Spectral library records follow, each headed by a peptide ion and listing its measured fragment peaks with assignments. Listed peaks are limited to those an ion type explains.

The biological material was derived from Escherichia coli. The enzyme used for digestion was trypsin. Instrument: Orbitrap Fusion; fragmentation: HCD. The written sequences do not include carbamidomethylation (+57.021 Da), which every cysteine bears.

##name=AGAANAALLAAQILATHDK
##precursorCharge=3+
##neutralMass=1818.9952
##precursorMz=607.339
#peak_mz	Int.	assignment
200.102	100.0	b3
684.369	48.9	y6
368.156	46.2	b5-NH3
571.283	42.6	y5
1068.589	42.6	y10 M+1
257.124	39.1	internal AAN
1067.586	39.0	y10
996.549	32.8	y9
797.453	31.2	y7
439.193	28.6	b6-NH3
500.246	28.4	y4
271.140	27.6	b4
243.145	27.4	a4
1181.672	26.7	y11 M+1
925.509	22.7	y8
186.087	21.9	internal AN
1180.669	21.7	y11
370.208	21.5	internal NAAL
683.903	21.4	y13++ M+2
399.198	20.1	y3
256.165	19.8	internal AAL
262.139	17.3	y2
683.400	16.1	y13++ M+1
385.183	12.9	b5
185.128	12.4	internal AL
157.133	12.2	internal AL-CO
298.212	12.1	internal ALL
328.162	11.6	internal AANA
753.424	10.9	b9
456.220	10.4	b6
682.898	9.8	y13++
510.230	9.6	b7-NH3
718.418	9.1	y14++
369.250	9.0	internal AALL
1293.757	8.8	y12
534.297	8.8	y10++
158.092	8.8	internal AN-CO
647.381	8.4	y12++
824.464	8.2	b10
590.836	7.9	y11++
Conf.: 99%

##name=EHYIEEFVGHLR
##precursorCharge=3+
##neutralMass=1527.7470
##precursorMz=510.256
#peak_mz	Int.	assignment
482.282	100.0	y4
136.075	38.5	imm(Y)
249.098	34.5	b2-H2O
175.118	32.3	y1
581.351	31.5	y5
267.108	27.3	b2
129.102	22.3	internal VG-CO
215.138	16.3	internal IE-CO
801.340	15.6	b6
430.171	15.2	b3
288.202	14.2	y2
728.419	13.6	y6
412.160	13.2	b3-H2O
291.179	12.4	y5++
425.261	12.2	y3
241.644	12.0	y4++
988.507	11.2	y8 M+2
783.328	10.7	b6-H2O
987.505	10.3	y8 M+1
986.503	10.1	y8
949.409	9.1	b7 M+1
213.134	8.9	y3++
157.097	8.9	internal VG
857.458	8.7	y7
239.113	8.0	a2
948.411	7.6	b7
243.133	7.0	internal IE
Conf.: 99%

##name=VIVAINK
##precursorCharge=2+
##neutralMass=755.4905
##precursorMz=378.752
#peak_mz	Int.	assignment
185.165	100.0	a2
86.096	73.8	imm(L/I)
261.156	47.0	y2
544.345	44.9	y5
213.160	27.3	b2
129.102	23.6	y1-H2O
445.277	21.0	y4
374.240	16.6	y3
147.113	15.3	y1
244.129	12.7	y2-NH3
284.197	9.8	internal IVA
130.086	7.4	y1-NH3
657.429	6.3	y6
84.081	5.7	imm(K-NH3)
243.145	5.3	y2-H2O
299.171	3.7	internal AIN
398.239	3.6	internal VAIN
Conf.: 99%

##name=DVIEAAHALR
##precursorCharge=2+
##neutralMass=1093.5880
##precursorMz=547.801
#peak_mz	Int.	assignment
187.107	100.0	a2
215.102	79.8	b2
767.416	67.6	y7
638.373	53.1	y6
440.753	39.6	y8++
243.134	34.8	internal IE
567.336	32.2	y5
880.500	31.2	y8
175.119	28.3	y1
328.187	26.6	b3
496.299	25.7	y4
215.139	17.3	internal IE-CO
359.240	12.3	y3
314.171	11.4	internal IEA
384.212	10.5	y7++
319.690	9.1	y6++
110.071	8.2	imm(H)
272.124	7.2	internal EAA
457.230	7.0	b4
Conf.: 99%